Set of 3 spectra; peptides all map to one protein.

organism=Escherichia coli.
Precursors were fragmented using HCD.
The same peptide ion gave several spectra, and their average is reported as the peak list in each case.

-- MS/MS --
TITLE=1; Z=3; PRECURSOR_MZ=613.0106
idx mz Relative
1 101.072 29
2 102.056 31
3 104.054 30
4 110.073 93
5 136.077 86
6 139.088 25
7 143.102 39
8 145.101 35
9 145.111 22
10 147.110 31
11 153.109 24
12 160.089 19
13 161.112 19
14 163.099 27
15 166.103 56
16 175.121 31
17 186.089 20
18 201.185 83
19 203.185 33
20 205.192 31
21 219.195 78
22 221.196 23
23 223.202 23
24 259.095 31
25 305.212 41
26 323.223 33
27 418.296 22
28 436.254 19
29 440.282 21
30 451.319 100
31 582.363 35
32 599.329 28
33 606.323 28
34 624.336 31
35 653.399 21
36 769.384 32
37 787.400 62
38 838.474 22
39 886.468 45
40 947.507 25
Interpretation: (+304.21)-MTSYVIGQAMK(+304.21) - very strong, 99%
Identified fragments: 451.319 [y1], 136.077 [immonium Y], 787.400 [b4], 886.468 [b5], 305.212 [whole tag], 582.363 [y2], 769.384 [b4-H2O], 624.336 [b3], 104.054 [immonium M], 101.072 [immonium Q], 606.323 [b3-H2O], 838.474 [y5], 653.399 [y3], 436.254 [b1]

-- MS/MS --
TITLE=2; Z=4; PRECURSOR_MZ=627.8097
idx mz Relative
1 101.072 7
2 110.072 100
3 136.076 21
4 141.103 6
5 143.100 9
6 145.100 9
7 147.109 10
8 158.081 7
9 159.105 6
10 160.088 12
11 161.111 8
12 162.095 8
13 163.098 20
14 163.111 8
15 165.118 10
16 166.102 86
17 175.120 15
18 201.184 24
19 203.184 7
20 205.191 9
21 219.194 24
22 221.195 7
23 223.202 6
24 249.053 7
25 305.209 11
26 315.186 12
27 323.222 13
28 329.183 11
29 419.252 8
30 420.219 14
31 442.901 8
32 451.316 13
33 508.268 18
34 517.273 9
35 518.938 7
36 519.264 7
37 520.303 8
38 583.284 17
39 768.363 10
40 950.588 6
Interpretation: (+304.21)-NTHFQTVHGLDADGQYSSAR - very strong, 99%
Identified fragments: 110.072 [immonium H], 136.076 [immonium Y], 508.268 [b6-H2O++], 583.284 [y5], 175.120 [y1], 420.219 [y4], 305.209 [whole tag], 329.183 [b3++], 768.363 [y7], 517.273 [b6++], 442.901 [b9+++], 419.252 [b1], 520.303 [b2], 518.938 [b11+++], 101.072 [immonium Q], 519.264 [b11+++ isotope]

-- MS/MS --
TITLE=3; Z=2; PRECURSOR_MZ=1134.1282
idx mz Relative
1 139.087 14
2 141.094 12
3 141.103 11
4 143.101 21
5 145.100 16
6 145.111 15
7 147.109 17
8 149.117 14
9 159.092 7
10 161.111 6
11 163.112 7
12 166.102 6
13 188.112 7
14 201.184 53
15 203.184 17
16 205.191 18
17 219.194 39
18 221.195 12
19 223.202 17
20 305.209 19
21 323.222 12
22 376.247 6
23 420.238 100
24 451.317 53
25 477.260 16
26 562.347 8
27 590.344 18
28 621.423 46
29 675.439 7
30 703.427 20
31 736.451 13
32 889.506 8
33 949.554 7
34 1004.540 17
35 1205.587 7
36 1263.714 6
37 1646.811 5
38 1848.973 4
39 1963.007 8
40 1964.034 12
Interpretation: (+304.21)-N(+0.98)GLLWDNSLNVDGIK(+304.21) - very strong, 99%
Identified fragments: 420.238 [b1], 451.317 [y1], 621.423 [y3], 703.427 [b4], 305.209 [whole tag], 590.344 [b3], 1004.540 [b6], 477.260 [b2], 736.451 [y4], 889.506 [b5], 562.347 [a3], 949.554 [y6], 159.092 [immonium W], 675.439 [a4], 1263.714 [y9], 1646.811 [b12]

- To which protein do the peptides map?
  D-alanyl-D-alanine carboxypeptidase DacA (dacA, P0AEB2).

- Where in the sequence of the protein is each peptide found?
  MTSYVIGQAMK (78-88), NTHFQTVHGLDADGQYSSAR (173-192), NGLLWDNSLNVDGIK (228-242).

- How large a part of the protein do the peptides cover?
  They account for 46 of the protein's 403 residues (11%).